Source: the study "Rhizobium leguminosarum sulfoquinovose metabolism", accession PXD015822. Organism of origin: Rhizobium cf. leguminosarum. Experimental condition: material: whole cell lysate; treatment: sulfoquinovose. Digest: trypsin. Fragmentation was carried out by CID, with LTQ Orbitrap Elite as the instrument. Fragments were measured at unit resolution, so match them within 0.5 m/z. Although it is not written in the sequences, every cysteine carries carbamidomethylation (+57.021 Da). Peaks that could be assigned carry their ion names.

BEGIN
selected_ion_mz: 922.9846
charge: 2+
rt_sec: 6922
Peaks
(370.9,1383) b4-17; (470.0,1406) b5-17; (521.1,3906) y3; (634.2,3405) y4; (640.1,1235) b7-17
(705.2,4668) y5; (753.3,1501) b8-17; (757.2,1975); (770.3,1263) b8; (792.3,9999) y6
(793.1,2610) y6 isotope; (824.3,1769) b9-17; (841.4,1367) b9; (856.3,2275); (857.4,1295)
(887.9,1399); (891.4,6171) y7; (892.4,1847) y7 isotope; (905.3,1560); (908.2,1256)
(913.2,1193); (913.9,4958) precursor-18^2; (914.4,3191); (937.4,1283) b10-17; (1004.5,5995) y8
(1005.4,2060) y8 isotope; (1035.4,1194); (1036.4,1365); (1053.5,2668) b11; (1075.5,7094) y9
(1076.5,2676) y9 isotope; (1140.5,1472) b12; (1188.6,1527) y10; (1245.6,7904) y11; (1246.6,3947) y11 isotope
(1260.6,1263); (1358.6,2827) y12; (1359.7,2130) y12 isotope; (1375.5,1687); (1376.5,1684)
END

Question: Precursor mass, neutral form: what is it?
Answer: In daltons, 1843.955, from (m/z − 1.00728) × 2.

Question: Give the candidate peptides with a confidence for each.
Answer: QGSDVIGLALVSALWCR (prob. 99%)